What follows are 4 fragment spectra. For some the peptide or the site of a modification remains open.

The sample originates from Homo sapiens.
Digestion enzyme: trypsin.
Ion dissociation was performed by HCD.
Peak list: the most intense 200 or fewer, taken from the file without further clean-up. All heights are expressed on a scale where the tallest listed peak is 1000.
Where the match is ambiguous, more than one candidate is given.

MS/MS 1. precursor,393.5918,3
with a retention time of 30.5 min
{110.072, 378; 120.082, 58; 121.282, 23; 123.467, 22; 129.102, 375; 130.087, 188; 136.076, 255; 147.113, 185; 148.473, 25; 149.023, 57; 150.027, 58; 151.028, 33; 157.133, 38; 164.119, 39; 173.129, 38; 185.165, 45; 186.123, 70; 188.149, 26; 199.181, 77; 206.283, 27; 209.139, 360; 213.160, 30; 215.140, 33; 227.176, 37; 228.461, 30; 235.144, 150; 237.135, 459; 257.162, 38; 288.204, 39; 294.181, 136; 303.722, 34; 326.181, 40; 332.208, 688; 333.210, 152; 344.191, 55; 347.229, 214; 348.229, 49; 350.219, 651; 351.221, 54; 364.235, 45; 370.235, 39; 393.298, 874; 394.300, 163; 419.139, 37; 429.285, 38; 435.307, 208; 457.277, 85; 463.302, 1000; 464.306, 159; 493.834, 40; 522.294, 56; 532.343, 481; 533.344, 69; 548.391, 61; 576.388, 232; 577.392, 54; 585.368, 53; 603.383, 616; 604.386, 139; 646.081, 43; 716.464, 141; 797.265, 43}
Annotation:
b4 463.302
b3-H2O 332.208
b3 350.219
y6 603.383
y5 532.343
b2 237.135
imm H 110.072
y1-H2O 129.102
a2 209.139
b5 576.388
y3 347.229
a4 435.307
y1-NH3 130.087
y1 147.113
b4 13C 464.306
b3-H2O 13C 333.210
y7 716.464
y6 13C 604.386
internal LL-CO 199.181
internal GK 186.123
y5 13C 533.344
a5 548.391
internal AGKS 344.191
b5 13C 577.392
b3 13C 351.221
y6-H2O 585.368
y3 13C 348.229
internal VL-CO 185.165
internal AGK 257.162
internal LL 227.176
internal VL 213.160
Sequences that fit:
1) HVLLLAGKSLK (prob. 99%)
Matched intensity: 74%
Cleavages seen: 7 of 10
Species: Homo sapiens

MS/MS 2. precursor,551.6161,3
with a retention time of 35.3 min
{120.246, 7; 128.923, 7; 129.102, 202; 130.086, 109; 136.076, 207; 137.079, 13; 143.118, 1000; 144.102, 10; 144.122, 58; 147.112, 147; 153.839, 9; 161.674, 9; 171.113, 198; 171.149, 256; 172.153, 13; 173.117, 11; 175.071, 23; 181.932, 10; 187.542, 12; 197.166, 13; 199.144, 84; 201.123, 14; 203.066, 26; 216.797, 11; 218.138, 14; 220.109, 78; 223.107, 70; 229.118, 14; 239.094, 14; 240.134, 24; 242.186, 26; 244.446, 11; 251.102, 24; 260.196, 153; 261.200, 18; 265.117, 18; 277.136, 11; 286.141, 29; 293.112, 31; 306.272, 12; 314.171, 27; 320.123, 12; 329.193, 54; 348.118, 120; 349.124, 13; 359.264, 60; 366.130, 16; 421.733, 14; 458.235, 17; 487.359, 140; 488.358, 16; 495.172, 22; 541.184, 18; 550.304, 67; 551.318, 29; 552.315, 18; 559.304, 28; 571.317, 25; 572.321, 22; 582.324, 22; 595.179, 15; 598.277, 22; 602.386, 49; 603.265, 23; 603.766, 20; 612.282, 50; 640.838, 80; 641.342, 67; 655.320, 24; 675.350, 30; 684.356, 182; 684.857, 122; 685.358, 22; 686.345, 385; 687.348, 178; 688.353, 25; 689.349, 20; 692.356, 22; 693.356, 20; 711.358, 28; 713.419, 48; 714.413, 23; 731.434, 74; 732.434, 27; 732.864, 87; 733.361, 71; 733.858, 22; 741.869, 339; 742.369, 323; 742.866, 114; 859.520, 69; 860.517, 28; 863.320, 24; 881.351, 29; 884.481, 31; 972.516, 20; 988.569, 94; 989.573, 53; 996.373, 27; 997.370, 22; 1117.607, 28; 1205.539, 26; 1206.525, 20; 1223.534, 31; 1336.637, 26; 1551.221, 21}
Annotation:
a2 143.118
y12++ 741.869
y12++ 13C 742.369
imm Y 136.076
y1-H2O 129.102
b2 171.113
y11++ 684.356
y2 260.196
y1 147.112
y4 487.359
y11++ 13C 684.857
internal DSY-H2O 348.118
y12++ 13C2 742.866
y1-NH3 130.086
y8 988.569
y12-H2O++ 732.864
y10++ 640.838
y6 731.434
y12-H2O++ 13C 733.361
internal SY-CO 223.107
y7 859.520
y10++ 13C 641.342
y3 359.264
a2 13C 144.122
y8 13C 989.573
y5 602.386
y6-H2O 713.419
internal YE 293.112
y11-H2O++ 675.350
b3 286.141
y9 1117.607
y9++ 559.304
y7 13C 860.517
y6 13C 732.434
y2-H2O 242.186
internal DS 203.066
internal SY 251.102
internal DS-CO 175.071
y11++ 13C2 685.358
internal DSYE 495.172
y12-H2O++ 13C2 733.858
y2 13C 261.200
internal YE-CO 265.117
internal DSY 366.130
y4 13C 488.358
internal LD 229.118
internal LD-CO 201.123
imm Y 13C 137.079
internal DSY-H2O 13C 349.124
Sequences that fit:
1) GLDSYEEKEDKVIK (prob. 99%)
Matched intensity: 69%
Cleavages seen: 12 of 13
Species: Homo sapiens

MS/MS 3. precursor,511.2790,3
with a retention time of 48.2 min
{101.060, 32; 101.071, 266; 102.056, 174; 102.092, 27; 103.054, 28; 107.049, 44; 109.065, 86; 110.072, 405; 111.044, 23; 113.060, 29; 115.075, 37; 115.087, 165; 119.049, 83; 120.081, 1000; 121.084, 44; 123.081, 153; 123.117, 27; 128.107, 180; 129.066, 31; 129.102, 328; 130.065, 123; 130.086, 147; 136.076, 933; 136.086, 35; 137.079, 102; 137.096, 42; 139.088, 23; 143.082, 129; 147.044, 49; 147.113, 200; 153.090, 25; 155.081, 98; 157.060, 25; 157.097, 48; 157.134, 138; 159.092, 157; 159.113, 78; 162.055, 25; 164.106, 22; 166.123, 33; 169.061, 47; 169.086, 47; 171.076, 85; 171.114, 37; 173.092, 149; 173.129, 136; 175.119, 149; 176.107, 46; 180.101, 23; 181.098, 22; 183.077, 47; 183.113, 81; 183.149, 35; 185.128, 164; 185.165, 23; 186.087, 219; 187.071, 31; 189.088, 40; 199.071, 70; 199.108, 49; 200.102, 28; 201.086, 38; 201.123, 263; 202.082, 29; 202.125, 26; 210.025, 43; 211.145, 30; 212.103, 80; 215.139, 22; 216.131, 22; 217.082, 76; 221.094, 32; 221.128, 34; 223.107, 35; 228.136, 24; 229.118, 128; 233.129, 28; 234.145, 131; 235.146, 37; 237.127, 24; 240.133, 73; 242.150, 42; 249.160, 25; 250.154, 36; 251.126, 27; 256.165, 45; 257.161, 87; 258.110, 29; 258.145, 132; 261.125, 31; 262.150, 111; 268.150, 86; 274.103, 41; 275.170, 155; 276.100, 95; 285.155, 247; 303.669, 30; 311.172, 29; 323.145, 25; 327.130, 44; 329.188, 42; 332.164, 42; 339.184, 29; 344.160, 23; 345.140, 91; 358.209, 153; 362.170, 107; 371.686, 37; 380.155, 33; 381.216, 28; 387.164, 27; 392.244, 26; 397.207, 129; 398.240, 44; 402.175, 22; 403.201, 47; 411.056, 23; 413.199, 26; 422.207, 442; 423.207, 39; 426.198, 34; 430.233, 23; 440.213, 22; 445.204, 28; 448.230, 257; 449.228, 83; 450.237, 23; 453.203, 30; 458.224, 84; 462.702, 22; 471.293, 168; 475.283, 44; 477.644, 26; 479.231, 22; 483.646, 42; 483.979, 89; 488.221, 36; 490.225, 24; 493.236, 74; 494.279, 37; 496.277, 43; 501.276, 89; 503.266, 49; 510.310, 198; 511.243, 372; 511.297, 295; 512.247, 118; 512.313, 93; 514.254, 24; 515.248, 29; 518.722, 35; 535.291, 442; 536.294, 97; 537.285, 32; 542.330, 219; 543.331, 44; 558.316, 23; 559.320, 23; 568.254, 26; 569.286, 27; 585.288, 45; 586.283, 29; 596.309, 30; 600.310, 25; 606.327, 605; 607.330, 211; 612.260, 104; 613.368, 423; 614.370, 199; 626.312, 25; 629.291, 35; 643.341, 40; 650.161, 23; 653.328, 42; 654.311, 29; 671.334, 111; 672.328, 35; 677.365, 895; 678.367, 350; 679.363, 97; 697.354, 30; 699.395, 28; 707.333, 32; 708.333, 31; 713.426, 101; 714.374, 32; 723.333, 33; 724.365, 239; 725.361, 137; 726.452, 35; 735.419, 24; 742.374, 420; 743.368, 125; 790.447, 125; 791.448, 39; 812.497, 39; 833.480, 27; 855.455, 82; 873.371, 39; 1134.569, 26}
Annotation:
y6 677.365
y5 606.327
y4 535.291
y3 422.207
y6-CH4SO 613.368
b8 742.374
y6 13C 678.367
a2 129.102
imm Q 101.071
b3 285.155
b8-H2O 724.365
y5-CH4SO 542.330
y5 13C 607.330
y1 147.113
y6-CH4SO 13C 614.370
imm E 102.056
y4-CH4SO 471.293
y2 275.170
y3-CH4SO 358.209
y1-NH3 130.086
y2-NH3 258.145
y7 790.447
b7 671.334
y4 13C 536.294
internal SEGA 345.140
a3 257.161
y4++ 268.150
internal QLSE 458.224
b9 855.455
b2 157.097
internal AAIM[Oxidation] 403.201
internal AIA 256.165
b4 398.240
y5-CH4SO 13C 543.331
internal GAI 242.150
b7-H2O 653.328
internal AIM[Oxidation] 332.164
internal SEG 274.103
a7 643.341
y7 13C 791.448
y3 13C 423.207
y7-CH4SO 726.452
a8 714.374
y5++ 303.669
b6-H2O 596.309
b7-NH3 654.311
y6++ 339.184
internal EGA 258.110
b4-NH3 381.216
b2-H2O 139.088
Sequences that fit:
1) VGQLSEGAIAAIM[Oxidation]QK (prob. 99%)
Matched intensity: 41%
Cleavages seen: 11 of 14
Species: Homo sapiens

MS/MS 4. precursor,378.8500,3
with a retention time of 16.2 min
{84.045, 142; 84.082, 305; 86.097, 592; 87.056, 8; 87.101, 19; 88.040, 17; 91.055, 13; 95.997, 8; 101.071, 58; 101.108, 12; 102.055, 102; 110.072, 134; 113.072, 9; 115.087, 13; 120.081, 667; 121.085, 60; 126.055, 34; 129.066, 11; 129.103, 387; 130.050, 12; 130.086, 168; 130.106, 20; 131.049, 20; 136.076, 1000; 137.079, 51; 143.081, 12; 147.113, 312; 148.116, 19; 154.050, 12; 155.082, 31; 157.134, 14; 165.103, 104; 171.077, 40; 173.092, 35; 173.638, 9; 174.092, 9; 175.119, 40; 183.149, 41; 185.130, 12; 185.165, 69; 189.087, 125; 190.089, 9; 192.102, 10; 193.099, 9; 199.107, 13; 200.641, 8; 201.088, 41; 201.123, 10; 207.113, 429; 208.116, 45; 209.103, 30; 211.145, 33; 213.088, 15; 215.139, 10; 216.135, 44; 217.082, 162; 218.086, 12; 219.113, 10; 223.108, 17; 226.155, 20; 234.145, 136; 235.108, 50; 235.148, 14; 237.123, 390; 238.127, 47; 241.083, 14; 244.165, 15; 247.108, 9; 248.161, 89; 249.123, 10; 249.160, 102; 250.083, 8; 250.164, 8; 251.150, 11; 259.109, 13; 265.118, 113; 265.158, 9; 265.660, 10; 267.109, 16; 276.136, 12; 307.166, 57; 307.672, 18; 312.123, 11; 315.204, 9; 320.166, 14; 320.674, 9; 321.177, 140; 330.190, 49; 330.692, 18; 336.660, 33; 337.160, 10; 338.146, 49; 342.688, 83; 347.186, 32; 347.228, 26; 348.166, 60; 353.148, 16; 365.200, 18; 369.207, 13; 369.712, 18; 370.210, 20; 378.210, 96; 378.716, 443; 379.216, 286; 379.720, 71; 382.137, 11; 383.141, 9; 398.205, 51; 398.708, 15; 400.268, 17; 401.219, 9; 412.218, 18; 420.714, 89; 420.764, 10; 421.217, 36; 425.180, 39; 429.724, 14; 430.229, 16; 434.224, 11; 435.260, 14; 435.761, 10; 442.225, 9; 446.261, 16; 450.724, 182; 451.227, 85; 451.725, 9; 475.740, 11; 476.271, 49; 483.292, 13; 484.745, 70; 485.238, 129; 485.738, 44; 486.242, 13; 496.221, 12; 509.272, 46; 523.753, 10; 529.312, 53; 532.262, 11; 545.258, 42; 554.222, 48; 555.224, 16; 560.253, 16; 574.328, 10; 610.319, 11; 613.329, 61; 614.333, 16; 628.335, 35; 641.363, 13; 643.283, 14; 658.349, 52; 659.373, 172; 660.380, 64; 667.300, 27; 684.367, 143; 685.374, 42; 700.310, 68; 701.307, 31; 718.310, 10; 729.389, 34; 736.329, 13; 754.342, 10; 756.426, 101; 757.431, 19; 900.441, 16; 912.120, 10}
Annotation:
imm F 120.081
y1-H2O 129.103
y1 147.113
imm K-NH3 84.082
y1-NH3 130.086
imm E-H2O 84.045
y8-H2O++ 485.238
imm E 102.055
y7-H2O++ 420.714
imm F 13C 121.085
y4 529.312
y5 658.349
y8-H2O++ 13C 485.738
y7-H2O++ 13C 421.217
y6 729.389
y1-H2O 13C 130.106
y2-H2O 226.155
y1 13C 148.116
y6++ 365.200
y3 400.268
y7++ 13C 430.229
y2 244.165
y7++ 429.724
b2-H2O 259.109
y8-H2O++ 13C2 486.242
imm K 101.108
a2 249.123
y5-H2O++ 320.674
y4++ 265.158
y3++ 200.641
Sequences that fit:
1) FQ[Deamidated]EAEERPK (prob. 60%)
2) FQEAEERPK via the M+1 peak (prob. 30%)
The 1 Da shift has two readings: isotope or deamidation.
Species: Homo sapiens